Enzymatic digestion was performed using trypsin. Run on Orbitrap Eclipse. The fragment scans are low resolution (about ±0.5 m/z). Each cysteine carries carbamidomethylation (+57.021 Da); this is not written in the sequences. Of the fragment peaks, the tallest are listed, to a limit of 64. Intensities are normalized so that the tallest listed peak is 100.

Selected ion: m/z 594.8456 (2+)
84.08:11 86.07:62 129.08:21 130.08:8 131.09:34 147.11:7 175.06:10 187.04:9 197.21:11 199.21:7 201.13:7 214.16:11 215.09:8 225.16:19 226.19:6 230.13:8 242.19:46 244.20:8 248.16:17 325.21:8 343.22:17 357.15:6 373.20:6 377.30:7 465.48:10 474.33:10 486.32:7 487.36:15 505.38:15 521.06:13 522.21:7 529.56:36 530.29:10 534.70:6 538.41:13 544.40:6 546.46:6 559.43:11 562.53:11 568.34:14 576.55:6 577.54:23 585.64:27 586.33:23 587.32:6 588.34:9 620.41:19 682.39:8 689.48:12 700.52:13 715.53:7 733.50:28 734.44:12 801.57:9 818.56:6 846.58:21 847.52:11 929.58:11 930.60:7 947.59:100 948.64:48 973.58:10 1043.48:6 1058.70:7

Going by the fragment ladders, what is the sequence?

A precursor at m/z 594.8456 with charge 2+ means a neutral mass of 1187.677 Da.

From the C-terminus, the y series, with water plus one proton (19.018) as its origin:
y1 147.11: +128.09 = K/Q
y2 248.16: +101.05 = T
y3 377.30: +129.14 = E
y4 505.38: +128.08 = K/Q
y5 620.41: +115.03 = D
y6 733.50: +113.09 = L/I
y7 846.58: +113.08 = L/I
y8 947.59: +101.01 = T
Last y ion to whole peptide (MH+): 241.09 = possibly K/Q + L/I (order not shown)

b ions read from the N-terminal end; the starting point is a proton (1.007):
b2 242.19: +241.18 = possibly K/Q + L/I (order not shown)
b3 343.22: +101.03 = T

Sequence with mass gaps: <241.18>TLLD(K/Q)ET(K/Q). Mass does not tell L from I, so L stands for either.

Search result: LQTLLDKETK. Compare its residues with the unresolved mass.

The gap of 241.18 is LQ, calculated 241.143.
The peptide's calculated mass is 1187.676 Da.

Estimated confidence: confident
Fragment ions: y1-H2O = 129.08, y1 = 147.11, a2 = 214.16, b2-NH3 = 225.16, y2-H2O = 230.13, b2 = 242.19, y2 = 248.16, b3-H2O = 325.21, b3 = 343.22, y3 = 377.30, y8-H2O(2+) = 465.48, y8(2+) = 474.33, y4-H2O = 487.36, y4 = 505.38, y9-H2O(2+) = 529.56, y9(2+) = 538.41, y5 = 620.41, y6-H2O = 715.53, y6 = 733.50, y6 M+1 = 734.44, y7 = 846.58, y7 M+1 = 847.52, y8-H2O = 929.58, y8 = 947.59, y8 M+1 = 948.64, y9-NH3 = 1058.70